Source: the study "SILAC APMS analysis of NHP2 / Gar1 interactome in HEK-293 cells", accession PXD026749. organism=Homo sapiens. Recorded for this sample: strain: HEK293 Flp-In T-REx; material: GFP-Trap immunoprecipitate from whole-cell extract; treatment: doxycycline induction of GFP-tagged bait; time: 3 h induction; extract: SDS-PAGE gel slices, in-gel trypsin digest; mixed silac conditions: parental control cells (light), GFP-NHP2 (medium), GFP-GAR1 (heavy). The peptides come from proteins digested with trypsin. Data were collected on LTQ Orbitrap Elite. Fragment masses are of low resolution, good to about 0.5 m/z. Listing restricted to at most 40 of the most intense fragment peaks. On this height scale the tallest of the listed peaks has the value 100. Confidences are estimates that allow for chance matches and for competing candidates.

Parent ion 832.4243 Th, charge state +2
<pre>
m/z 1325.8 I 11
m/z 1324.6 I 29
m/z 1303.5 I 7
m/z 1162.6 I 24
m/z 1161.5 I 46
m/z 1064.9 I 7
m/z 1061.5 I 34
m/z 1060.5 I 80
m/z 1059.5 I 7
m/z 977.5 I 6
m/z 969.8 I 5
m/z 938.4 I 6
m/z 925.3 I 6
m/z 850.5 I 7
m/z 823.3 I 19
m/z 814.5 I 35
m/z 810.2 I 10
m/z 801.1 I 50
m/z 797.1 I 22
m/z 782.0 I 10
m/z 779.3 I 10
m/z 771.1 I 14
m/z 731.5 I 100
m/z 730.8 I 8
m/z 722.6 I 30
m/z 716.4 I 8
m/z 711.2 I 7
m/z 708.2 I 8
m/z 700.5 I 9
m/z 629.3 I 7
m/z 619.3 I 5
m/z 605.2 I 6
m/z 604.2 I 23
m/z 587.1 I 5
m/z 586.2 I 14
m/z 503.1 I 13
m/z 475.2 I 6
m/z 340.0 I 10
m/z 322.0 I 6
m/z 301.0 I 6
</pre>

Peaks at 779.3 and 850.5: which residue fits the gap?
The observed gap, 71.2, agrees with the residue mass of alanine (A), 71.0.

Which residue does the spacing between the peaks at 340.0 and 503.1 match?
Gap: 163.1 | Match: tyrosine (Y) | Residue mass: 163.1

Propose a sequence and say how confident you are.
TTHYTPLAC[+57.0215]GSNPLK[+4.0251]
Confidence in the match: very strong
Could also be: -

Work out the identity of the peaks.
731.5: y13(2+); 1060.5: y10; 1161.5: y11; 814.5: b7; 1061.5: y10 iso1; 1324.6: y12; 1162.6: y11 iso1; 604.2: b5; 823.3: parent-H2O(2+); 586.2: b5-H2O; 503.1: b4; 779.3: y7; 782.0: y14(2+); 340.0: b3; 850.5: y8; 1303.5: b12; 605.2: b5 iso1; 322.0: b3-H2O; 619.3: y6; 587.1: b5-H2O iso1

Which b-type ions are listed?
b3, b4, b5, b7 and b12.

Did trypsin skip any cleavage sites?
No missed cleavages.